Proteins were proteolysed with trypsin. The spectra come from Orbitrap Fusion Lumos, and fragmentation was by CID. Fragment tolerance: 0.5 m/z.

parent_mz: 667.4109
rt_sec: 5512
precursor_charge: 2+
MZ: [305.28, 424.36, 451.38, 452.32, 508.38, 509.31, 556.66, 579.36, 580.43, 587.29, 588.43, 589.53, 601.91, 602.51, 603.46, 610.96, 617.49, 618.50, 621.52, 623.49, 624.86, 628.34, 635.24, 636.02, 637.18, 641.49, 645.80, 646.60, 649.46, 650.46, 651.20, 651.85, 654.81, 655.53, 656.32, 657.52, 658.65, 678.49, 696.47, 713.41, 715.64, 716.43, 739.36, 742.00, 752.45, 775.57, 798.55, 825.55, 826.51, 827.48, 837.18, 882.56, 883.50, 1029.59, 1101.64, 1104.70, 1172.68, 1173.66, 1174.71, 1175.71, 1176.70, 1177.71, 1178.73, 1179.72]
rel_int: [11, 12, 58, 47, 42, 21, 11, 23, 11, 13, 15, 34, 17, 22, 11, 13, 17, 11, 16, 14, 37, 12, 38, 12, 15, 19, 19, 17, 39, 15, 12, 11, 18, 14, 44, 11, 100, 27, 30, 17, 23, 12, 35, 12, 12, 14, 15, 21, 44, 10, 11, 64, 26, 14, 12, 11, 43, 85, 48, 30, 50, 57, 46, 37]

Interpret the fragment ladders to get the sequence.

Since the precursor at m/z 667.4109 has charge 2+, its neutral mass is 1332.807 Da.

y ladder, read from the C-terminal end, beginning with water plus a proton (19.018):
y1 451.38: +432.36 = K(+304.21)
y2 508.38: +57.00 = G
y3 621.52: +113.14 = L/I
y4 678.49: +56.97 = G
y5 825.55: +147.06 = F
y6 882.56: +57.01 = G
Gap between the last y ion and the whole peptide (MH+): 451.25 = F with the terminal +304.21

b-ion series, N-terminus onward, starting at 1.007 (a proton):
b2 509.31: +508.30 = a mass that would fit F + G, or G + M(+15.99), after taking off the terminal +304.21
b3 656.32: +147.01 = F
b4 713.41: +57.09 = G
b5 826.51: +113.10 = L/I
Remaining mass between the last b ion and MH+ - H2O: 489.29 = a mass that would fit G + K(+304.21)

With a calculated mass of 1332.805 Da, [+304.2071]-FGFGLGK[+304.2071] is the matched peptide. These steps cannot tell L from I.

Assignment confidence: 99%
Ions assigned: 451.38 y1; 508.38 y2; 621.52 y3; 678.49 y4; 825.55 y5; 882.56 y6; 509.31 b2; 656.32 b3; 713.41 b4; 826.51 b5; 424.36 a1; 628.34 a3; 798.55 a5; 658.65 precursor-H2O++; 827.48 b5 isotope